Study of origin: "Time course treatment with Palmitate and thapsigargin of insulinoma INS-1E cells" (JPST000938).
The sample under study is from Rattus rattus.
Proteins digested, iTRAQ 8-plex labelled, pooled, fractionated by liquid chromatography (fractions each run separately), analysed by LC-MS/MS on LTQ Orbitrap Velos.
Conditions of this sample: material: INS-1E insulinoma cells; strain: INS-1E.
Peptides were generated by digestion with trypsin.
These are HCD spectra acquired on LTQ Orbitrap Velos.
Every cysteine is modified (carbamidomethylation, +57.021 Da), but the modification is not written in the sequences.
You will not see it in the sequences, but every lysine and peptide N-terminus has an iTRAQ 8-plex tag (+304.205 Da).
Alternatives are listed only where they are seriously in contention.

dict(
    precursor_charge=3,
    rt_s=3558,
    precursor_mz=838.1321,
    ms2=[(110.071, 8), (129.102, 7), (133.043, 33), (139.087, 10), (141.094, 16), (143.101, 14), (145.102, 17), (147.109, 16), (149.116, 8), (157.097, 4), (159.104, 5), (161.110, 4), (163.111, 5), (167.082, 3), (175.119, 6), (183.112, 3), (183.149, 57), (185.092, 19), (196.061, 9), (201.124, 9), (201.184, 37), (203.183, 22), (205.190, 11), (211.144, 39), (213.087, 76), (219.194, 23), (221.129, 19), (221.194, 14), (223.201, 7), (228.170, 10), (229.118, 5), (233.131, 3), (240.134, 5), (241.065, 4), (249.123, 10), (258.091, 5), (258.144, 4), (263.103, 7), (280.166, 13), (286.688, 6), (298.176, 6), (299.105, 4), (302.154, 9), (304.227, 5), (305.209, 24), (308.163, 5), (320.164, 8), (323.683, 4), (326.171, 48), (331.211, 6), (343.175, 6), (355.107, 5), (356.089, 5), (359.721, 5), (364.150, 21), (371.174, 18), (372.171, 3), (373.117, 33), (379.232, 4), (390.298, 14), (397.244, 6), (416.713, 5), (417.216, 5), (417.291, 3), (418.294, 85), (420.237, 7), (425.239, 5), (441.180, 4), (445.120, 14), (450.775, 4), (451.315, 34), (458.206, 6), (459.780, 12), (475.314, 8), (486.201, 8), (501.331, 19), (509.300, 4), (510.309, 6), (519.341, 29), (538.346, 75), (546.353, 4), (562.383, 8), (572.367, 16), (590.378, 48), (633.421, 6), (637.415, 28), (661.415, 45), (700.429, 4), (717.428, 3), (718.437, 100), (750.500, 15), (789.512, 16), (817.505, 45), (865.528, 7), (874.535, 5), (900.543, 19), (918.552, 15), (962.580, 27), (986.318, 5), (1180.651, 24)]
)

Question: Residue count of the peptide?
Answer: Residue count: 18.

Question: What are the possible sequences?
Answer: ITAAGVTFDPLCPDLVSK - secure, 99%

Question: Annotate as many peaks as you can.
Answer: 129.102 = internal-GV-CO, 133.043 = immonium C(cam), 157.097 = internal-GV, 183.112 = internal-VT-H2O, 183.149 = internal-PL-CO, 185.092 = internal-DP-CO, 201.124 = internal-VT, 211.144 = internal-PL, 213.087 = internal-DP, 221.129 = internal-TF-CO, 229.118 = internal-DL, 240.134 = internal-GVT-H2O, 249.123 = internal-TF, 258.091 = internal-CP, 258.144 = internal-GVT, 263.103 = internal-FD, 305.209 = cleaved tag, 326.171 = internal-DPL, 364.150 = internal-TFD, 371.174 = internal-PLC, 372.171 = internal-PLC isotope, 373.117 = internal-CPD, 390.298 = a1, 418.294 = b1, 425.239 = internal-PDLV, 451.315 = y1, 486.201 = internal-DPLC, 501.331 = b2-H2O, 519.341 = b2, 538.346 = y2, 562.383 = a3, 572.367 = b3-H2O, 590.378 = b3, 633.421 = a4, 637.415 = y3, 661.415 = b4, 700.429 = b5-H2O, 718.437 = b5, 750.500 = y4, 789.512 = a6, 817.505 = b6, 865.528 = y5, 900.543 = b7-H2O, 918.552 = b7, 962.580 = y6, 1180.651 = b9

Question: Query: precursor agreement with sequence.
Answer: That is an error of -4.9 ppm, since the calculated m/z is 838.1362.

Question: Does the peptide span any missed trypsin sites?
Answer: No missed cleavages.

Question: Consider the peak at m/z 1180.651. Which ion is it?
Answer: Identity of m/z 1180.651: b9 - the first 9 residues (ITAAGVTFD), charge 1+.

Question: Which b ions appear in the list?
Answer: b1, b2, b3, b4, b5, b6, b7 and b9.